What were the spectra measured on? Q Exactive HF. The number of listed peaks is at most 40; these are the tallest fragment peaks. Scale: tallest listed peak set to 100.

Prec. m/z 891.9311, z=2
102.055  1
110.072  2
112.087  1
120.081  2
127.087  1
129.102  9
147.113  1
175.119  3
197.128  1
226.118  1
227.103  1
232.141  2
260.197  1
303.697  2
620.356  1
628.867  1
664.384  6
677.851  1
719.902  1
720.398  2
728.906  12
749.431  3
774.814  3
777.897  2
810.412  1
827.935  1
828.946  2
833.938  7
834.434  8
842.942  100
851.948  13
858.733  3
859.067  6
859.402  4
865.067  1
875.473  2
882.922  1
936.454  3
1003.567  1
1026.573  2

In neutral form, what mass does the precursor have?
First m/z − 1.00728, then × 2: 1781.848 Da.

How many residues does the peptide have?
Its length is 16 residues.

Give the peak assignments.
y1 (175.119), y2 (232.141), y7 (749.431), y12(2+) (677.851), y14(2+) (777.897), b7 (810.412), y9-H3PO4 (875.473), y10-H3PO4 (1003.567), y12-H3PO4(2+) (628.867), y13-H3PO4(2+) (664.384), y14-H3PO4(2+) (728.906), b9-H3PO4 (936.454), precursor-H3PO4(2+) (842.942), precursor-H2O(2+) (882.922), immonium E (102.055), immonium R-NH3 (112.087), immonium F (120.081)

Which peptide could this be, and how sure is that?
* (ac)-ADEAPRKGS(ph)FSALVGR | probable, 95%
* (ac)-ADEAPRKGSFS(ph)ALVGR | outside chance, 5%
Too few site-determining ions to place the modification firmly.